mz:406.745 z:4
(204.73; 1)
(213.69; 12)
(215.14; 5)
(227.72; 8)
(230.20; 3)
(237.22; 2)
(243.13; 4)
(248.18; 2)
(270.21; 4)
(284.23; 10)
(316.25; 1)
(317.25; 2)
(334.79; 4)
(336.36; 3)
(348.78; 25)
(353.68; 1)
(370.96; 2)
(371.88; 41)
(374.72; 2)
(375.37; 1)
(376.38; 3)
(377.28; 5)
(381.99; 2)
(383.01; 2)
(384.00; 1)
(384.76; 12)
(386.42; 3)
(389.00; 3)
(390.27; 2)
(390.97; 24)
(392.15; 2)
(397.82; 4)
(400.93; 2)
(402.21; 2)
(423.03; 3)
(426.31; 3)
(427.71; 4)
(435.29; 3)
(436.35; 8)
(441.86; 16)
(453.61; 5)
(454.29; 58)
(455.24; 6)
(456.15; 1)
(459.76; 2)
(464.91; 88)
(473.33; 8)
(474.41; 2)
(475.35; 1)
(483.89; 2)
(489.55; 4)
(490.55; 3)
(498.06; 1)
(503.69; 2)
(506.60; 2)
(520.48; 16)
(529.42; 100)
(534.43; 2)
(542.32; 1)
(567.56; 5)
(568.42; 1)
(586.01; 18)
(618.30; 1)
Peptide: [TMT6plex]-SHLEGELRPK[TMT6plex] (99%)
Formula: C66[13C]8H124N18[15N]2O20; Calculated monoisotopic mass: 1622.9510 Da; Intensity explained: 81%; Order not fixed by the main ion series: L7-R8
Peak annotations: 529.42: y7++ | 464.91: y6++ | 454.29: b2 | 371.88: y4++ | 348.78: b4++ | 390.97: y8+++ | 586.01: y8++ | 520.48: y7-H2O++ | 441.86: b6++ | 384.76: b8+++ | 284.23: b3++ | 436.35: y5++ or b2-H2O | 227.72: b2++ | 473.33: y2 | 455.24: b2 13C | 377.28: b5++ | 426.31: a2 | 376.38: y1 | 317.25: b1 | 474.41: y2 13C

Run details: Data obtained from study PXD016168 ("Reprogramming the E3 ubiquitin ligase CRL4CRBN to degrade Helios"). The origin of the sample is Homo sapiens. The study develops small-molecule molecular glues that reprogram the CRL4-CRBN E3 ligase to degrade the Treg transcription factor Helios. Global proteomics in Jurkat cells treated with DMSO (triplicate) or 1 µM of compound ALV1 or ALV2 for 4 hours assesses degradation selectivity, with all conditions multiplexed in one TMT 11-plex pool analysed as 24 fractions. Conditions of this sample: run type: fraction series; strain: Jurkat; material: cells; health: T-cell acute lymphoblastic leukemia cell line; time: 4 hours; tmt channels: vehicle (DMSO) x3, ALV1 1 µM, ALV2 1 µM; fraction: 8. Enzyme: trypsin. For these measurements the instrument was Orbitrap Fusion Lumos and fragmentation was done by CID. The fragment scans are low resolution (about ±0.5 m/z).